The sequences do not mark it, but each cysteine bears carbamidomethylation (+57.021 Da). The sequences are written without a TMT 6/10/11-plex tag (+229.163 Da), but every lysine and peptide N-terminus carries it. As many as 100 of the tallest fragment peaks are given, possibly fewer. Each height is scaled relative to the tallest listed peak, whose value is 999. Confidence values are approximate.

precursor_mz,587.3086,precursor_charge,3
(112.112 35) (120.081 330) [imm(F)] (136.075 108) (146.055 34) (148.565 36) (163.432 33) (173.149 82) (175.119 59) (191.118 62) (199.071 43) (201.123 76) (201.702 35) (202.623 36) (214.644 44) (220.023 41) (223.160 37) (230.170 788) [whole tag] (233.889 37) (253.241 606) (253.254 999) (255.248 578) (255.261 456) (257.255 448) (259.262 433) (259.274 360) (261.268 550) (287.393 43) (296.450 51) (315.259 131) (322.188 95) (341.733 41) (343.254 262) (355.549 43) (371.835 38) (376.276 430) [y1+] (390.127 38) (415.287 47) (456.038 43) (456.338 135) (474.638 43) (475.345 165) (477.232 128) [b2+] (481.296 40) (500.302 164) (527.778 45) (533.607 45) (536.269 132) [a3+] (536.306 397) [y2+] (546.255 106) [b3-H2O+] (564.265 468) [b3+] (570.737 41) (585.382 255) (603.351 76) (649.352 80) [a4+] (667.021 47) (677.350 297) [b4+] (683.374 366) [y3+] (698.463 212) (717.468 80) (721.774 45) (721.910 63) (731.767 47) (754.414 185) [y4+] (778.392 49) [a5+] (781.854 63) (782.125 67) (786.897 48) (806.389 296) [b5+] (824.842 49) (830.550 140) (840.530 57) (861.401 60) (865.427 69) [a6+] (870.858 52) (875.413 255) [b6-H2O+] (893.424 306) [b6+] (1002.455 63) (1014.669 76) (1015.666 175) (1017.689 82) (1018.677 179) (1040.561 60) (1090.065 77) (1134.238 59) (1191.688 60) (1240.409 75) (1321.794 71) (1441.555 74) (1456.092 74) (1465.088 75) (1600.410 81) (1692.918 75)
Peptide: SCSIESLAFCK, 99%
Precursor error: -0.6 ppm | Cleavages seen: 9 of 10 | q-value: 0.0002 | Stretches of unproven order: S1-C2

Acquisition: Species of origin: Mytilus galloprovincialis. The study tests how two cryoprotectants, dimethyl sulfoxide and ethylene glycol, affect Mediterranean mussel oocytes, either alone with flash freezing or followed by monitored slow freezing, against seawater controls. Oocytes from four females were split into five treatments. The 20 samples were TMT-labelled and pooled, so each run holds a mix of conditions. The sample: material: oocytes; multiplexed conditions: seawater control, DMSO 1.5 M, ethylene glycol 1.5 M, each cryoprotectant with flash freezing or monitored slow freezing; fraction: 6. The digesting enzyme was trypsin. Spectra from LTQ Orbitrap Elite.